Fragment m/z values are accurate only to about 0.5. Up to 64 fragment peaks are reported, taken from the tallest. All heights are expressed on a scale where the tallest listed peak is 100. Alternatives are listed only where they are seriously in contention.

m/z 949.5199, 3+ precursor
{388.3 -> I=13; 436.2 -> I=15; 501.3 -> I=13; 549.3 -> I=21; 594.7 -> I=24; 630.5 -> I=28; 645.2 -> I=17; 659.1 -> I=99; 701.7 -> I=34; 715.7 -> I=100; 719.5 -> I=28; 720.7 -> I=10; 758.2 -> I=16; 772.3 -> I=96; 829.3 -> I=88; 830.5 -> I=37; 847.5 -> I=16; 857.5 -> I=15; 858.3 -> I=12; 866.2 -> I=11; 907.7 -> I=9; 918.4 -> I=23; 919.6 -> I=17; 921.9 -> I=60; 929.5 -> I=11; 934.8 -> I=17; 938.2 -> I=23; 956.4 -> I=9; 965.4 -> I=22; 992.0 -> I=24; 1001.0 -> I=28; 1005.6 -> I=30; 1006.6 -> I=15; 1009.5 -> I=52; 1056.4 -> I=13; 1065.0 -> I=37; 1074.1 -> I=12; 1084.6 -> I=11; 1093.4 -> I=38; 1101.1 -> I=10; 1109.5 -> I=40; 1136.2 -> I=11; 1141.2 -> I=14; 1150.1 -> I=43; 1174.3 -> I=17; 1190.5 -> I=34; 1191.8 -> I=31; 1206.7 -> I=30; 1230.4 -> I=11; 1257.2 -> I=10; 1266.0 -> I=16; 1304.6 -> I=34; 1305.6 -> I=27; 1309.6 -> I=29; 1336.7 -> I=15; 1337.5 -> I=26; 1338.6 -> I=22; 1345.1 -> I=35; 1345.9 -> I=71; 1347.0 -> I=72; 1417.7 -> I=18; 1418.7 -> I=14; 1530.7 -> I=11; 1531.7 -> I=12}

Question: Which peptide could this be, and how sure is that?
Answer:
1) (+229.16)-SALEAEK(+229.16)ELLNGQSAQGIITC(+57.02)R	near certain, 99%

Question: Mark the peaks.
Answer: y3 = 436.2, y4 = 549.3, y6 = 719.5, y7 = 847.5, y8 = 918.4, y9 = 1005.6, y11 = 1190.5, y12 = 1304.6, y13 = 1417.7, y14 = 1530.7, y16^2+ = 1009.5, y17^2+ = 1074.1, y18^2+ = 1109.5, y20^2+ = 1230.4, y21^2+ = 1266.0, b2 = 388.3, b3 = 501.3, b4 = 630.5, b5 = 701.7, b7^2+ = 594.7, b8^2+ = 659.1, b9^2+ = 715.7, b10^2+ = 772.3, b11^2+ = 829.3, b12^2+ = 857.5, b13^2+ = 921.9, b14^2+ = 965.4, b16^2+ = 1065.0, b17^2+ = 1093.4, b18^2+ = 1150.1, b19^2+ = 1206.7, b21^2+ = 1336.7, y8 isotope = 919.6, y9 isotope = 1006.6, y12 isotope = 1305.6, y13 isotope = 1418.7, y14 isotope = 1531.7